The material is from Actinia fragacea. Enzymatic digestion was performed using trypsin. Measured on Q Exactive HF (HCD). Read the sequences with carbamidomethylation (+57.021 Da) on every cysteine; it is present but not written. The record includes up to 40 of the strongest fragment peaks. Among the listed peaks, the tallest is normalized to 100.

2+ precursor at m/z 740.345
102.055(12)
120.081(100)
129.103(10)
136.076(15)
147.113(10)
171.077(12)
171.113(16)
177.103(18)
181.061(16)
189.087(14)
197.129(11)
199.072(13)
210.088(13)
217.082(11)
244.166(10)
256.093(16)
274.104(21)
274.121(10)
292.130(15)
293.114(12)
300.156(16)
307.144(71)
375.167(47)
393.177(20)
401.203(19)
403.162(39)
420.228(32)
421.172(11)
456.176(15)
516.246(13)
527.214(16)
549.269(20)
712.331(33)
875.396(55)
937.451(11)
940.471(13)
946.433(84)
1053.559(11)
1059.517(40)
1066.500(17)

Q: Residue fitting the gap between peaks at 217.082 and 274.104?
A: It works out to 57.022, which fits glycine (G) (residue mass 57.021).

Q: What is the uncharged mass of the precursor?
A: 1478.675 Da; that is (m/z − 1.00728) times 2.

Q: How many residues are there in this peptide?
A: Residues: 12.

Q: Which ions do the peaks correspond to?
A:
147.113,y1 +K
307.144,y2 +C
420.228,y3 +I
549.269,y4 +E
712.331,y5 +Y
875.396,y6 +Y
946.433,y7 +A
1059.517,y8 +L
217.082,b2 +ES
274.104,b3 +G
421.172,b4 +F
129.103,y1-18
199.072,b2-18
256.093,b3-18
403.162,b4-18
516.246,b5-18
102.055,a1
189.087,a2
393.177,a4
274.121,internal-IC
292.130,internal-SGF
293.114,internal-YE
456.176,internal-YYE
527.214,internal-AYYE
120.081,imm. F
136.076,imm. Y

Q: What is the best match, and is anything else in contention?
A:
1) ESGFLAYYEICK, probability 99%

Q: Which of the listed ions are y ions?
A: y1, y2, y3, y4, y5, y6, y7 and y8.

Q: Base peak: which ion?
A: m/z 120.081, ion imm. F, the immonium ion of phenylalanine.

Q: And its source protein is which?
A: Acidic mammalian chitinase-like (LOC116307680, A0A6P8J1N3, Actinia tenebrosa), residues 295 to 306.

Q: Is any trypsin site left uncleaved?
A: None present.